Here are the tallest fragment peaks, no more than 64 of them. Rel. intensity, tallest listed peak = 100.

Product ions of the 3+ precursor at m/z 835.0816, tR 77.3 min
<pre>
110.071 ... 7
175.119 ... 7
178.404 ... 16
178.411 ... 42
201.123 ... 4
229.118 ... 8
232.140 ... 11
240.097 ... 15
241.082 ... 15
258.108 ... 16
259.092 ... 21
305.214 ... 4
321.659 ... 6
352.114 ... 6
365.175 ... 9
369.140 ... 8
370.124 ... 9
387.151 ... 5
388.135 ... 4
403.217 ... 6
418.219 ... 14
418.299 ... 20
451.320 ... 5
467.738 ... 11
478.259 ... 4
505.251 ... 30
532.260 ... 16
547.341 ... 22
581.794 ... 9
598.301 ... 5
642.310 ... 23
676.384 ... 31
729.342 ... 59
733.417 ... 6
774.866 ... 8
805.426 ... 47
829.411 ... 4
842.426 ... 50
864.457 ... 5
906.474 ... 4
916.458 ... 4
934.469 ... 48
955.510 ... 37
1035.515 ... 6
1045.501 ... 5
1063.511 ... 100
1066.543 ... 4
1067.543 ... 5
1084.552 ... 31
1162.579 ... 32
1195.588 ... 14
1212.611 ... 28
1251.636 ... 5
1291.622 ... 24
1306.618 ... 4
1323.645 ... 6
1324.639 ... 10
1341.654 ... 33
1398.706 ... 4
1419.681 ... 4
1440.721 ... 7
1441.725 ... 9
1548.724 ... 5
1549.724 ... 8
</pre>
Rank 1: [TMTpro]-IEEEEEVEQELLSHSWGR, 99%
Chemical formula: C102[13C]7H168N26[15N]2O39; Precursor mass error: +1.2 ppm; Share of listed intensity explained: 86%; Bonds covered: 17 of 17; From protein: Inactive tyrosine-protein kinase PRAG1 (PRAG1, Q86YV5); Taxon: Homo sapiens; Measured neutral mass: 2502.223 Da; Stretches of unproven order: none
Peak identities:
- y1, 175.119
- y2, 232.140
- y3, 418.219
- y4, 505.251
- y5, 642.310
- y5^2, 321.659
- y6, 729.342
- y6^2, 365.175
- y7, 842.426
- y8, 955.510
- y8^2, 478.259
- y9, 1084.552
- y10, 1212.611
- y11, 1341.654
- y12, 1440.721
- b1, 418.299
- b2, 547.341
- b3, 676.384
- b4, 805.426
- b5, 934.469
- b6, 1063.511
- b7, 1162.579
- b8, 1291.622
- b9, 1419.681
- b10, 1548.724
- y9-H2O, 1066.543
- y10-NH3, 1195.588
- y10-NH3^2, 598.301
- y11-H2O, 1323.645
- y11-NH3, 1324.639
- b5-H2O, 916.458
- b6-H2O, 1045.501
- a5, 906.474
- a6, 1035.515
- prec-NH3^3, 829.411
- internal LS, 201.123
- internal EV, 229.118
- internal EQ-H2O, 240.097
- internal EE-H2O, 241.082
- internal EQ, 258.108
- internal EE, 259.092
- internal EQE-H2O, 369.140
- internal EEE-H2O, 370.124
- internal EQE, 387.151
- internal EEE, 388.135
- immonium H, 110.071
- tag ion, 305.214
- y9-H2O M+1, 1067.543
- y12 M+1, 1441.725
- b10 M+1, 1549.724

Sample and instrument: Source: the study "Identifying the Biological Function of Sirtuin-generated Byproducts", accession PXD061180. The biological material was derived from Homo sapiens. Sample conditions: strain: HCT116; material: cell lysate; extract: soluble fraction after 48-58 °C heat gradient; multiplexed treatments: water control, O-acetyl-ADP-ribose, ADP-ribose, nicotinamide, NAD, AMP (1 mM each). The proteins had been digested by trypsin. Mass spectrometer: Orbitrap Fusion Lumos. Fragmentation method: HCD.